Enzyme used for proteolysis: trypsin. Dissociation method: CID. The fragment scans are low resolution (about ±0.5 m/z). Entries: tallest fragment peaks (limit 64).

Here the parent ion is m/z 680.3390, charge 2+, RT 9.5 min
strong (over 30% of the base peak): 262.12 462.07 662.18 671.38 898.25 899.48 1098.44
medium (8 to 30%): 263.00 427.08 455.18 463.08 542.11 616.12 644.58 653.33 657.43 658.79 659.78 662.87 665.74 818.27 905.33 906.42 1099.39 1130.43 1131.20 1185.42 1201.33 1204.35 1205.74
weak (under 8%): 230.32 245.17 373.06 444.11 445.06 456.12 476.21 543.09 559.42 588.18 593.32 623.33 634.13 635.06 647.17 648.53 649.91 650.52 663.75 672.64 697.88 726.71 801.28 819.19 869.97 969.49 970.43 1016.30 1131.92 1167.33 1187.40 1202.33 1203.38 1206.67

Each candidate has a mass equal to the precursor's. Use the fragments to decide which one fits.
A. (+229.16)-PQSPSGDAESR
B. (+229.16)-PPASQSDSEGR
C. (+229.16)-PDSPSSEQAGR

The answer is A. Ion types: b and y; matched: 12 for A, 2 for B and 2 for C.

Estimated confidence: 99%
Peak identities: 262.12 -> y2, 373.06 -> y3-H2O, 427.08 -> a2, 445.06 -> y4-NH3, 455.18 -> b2, 462.07 -> y4, 463.08 -> y4 isotope, 542.11 -> b3, 543.09 -> b3 isotope, 616.12 -> y6-H2O, 634.13 -> y6, 671.38 -> precursor-H2O++, 801.28 -> y8-NH3, 818.27 -> y8, 819.19 -> y8 isotope, 898.25 -> b7, 905.33 -> y9, 969.49 -> b8, 1016.30 -> y10-NH3, 1098.44 -> b9, 1099.39 -> b9 isotope, 1185.42 -> b10